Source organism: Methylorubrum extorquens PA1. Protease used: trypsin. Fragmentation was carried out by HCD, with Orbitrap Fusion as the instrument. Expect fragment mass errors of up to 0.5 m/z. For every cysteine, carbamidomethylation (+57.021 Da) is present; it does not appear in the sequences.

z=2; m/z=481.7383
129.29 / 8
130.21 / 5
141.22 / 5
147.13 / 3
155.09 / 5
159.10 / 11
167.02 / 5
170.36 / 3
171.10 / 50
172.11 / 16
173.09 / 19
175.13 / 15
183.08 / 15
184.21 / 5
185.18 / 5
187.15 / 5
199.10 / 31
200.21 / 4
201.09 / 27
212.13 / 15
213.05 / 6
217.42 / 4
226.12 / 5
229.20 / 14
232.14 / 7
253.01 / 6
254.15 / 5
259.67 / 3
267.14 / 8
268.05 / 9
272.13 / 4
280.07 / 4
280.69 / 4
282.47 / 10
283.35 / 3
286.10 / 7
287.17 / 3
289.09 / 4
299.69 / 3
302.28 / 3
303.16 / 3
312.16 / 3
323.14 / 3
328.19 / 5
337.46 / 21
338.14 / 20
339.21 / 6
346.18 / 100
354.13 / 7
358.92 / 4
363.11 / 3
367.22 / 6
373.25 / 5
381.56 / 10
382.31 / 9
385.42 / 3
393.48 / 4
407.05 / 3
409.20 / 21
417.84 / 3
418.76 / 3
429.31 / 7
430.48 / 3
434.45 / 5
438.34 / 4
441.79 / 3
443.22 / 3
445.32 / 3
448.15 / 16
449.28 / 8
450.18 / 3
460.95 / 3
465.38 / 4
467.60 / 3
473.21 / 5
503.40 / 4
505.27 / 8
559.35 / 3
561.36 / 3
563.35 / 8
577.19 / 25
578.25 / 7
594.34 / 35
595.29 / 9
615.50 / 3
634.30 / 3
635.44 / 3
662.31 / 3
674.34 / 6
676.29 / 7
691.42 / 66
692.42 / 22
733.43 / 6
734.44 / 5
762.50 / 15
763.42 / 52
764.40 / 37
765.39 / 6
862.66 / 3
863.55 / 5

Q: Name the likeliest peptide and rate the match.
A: EAAPNAAYR - very high

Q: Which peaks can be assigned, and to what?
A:
| m/z | ion |
|---|---|
| 175.13 | y1 |
| 338.14 | y2 |
| 409.20 | y3 |
| 594.34 | y5 |
| 691.42 | y6 |
| 346.18 | y6(2+) |
| 762.50 | y7 |
| 201.09 | b2 |
| 272.13 | b3 |
| 577.19 | y5-NH3 |
| 674.34 | y6-NH3 |
| 183.08 | b2-H2O |
| 173.09 | a2 |
| 578.25 | y5-NH3 13C |
| 595.29 | y5 13C |
| 692.42 | y6 13C |

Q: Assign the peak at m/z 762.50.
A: m/z 762.50 is assigned as y7, that is, the last 7 residues (APNAAYR), charge 1+.

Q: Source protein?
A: DUF1775 domain-containing protein (KEC54_08050, A0AAX3WMQ2), residues 45 to 53.

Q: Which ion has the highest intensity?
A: At m/z 346.18 the ion is y6(2+), which denotes the last 6 residues (PNAAYR), charge 2+.